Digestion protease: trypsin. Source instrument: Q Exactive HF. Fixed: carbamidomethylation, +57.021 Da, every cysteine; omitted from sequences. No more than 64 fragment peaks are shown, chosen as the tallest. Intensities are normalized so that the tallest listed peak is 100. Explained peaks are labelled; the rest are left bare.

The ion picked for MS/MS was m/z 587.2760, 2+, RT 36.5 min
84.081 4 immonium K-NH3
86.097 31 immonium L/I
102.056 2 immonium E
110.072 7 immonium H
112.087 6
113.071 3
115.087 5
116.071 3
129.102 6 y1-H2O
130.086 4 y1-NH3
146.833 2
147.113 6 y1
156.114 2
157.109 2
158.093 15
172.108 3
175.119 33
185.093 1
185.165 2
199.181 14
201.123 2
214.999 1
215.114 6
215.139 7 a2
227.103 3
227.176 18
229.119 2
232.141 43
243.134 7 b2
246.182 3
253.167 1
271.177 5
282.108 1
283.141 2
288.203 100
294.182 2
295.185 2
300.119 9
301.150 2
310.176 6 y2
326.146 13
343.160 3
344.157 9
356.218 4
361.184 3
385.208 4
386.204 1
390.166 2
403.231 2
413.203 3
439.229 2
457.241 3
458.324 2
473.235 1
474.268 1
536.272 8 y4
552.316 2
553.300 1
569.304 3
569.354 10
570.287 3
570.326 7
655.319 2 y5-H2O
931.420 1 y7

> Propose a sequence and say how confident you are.
1) IEEEHPEYK (confidence 99%)

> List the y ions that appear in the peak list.
y1, y2, y4 and y7.

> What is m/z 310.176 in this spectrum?
The ion at m/z 310.176 is y2, corresponding to the last 2 residues (YK), charge 1+.

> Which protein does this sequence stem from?
DNA ligase (ligA, Q9AIU7), residues 45 to 53; it is shared, with other genes numbering 2.